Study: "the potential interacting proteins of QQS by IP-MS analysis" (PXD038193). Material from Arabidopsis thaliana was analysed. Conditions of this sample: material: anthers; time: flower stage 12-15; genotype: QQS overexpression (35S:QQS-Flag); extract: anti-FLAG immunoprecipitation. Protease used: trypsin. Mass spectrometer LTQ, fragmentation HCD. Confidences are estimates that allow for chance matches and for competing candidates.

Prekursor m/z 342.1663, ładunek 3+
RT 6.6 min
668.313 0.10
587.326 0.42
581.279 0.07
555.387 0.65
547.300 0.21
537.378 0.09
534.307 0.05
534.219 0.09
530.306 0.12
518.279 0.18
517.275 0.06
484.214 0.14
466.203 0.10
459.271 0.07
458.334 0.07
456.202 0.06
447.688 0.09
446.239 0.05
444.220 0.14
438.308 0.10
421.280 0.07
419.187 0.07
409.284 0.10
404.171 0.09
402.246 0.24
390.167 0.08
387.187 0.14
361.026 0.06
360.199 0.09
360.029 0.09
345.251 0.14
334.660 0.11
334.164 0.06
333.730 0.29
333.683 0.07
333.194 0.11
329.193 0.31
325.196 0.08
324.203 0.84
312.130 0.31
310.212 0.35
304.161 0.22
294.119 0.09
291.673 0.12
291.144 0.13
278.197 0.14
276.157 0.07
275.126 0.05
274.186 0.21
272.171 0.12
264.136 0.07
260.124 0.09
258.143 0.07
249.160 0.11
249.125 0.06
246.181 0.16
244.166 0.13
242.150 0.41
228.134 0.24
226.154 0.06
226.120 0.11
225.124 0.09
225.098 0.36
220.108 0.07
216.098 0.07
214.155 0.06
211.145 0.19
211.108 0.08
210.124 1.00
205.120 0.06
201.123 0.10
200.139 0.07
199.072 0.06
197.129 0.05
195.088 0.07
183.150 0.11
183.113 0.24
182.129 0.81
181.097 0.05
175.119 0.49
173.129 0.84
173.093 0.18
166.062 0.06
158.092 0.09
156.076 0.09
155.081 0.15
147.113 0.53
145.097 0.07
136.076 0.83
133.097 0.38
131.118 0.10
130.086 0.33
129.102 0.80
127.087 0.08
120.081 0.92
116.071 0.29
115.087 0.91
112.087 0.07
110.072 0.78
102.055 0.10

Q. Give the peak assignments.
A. 102.055 imm. E, 110.072 imm. H, 112.087 imm. R-NH3, 158.092 y1-NH3, 175.119 y1, 200.139 a2, 210.124 b2-H2O, 211.108 b2-NH3, 228.134 b2, 272.171 y2, 291.144 y5^2+, 329.193 y3, 334.660 y6^2+, 444.220 y4, 447.688 y8-NH3^2+, 456.202 y8^2+, 581.279 y5, 668.313 y6

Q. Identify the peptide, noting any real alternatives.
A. LNESHDGPR (near certain)

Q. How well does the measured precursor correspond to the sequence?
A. Error +3.6 ppm vs. calculated m/z 342.1651.

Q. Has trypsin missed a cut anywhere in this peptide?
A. No site was missed.

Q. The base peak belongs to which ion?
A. It is b2-H2O at m/z 210.124: the first 2 residues (LN), charge 1+ after loss of water.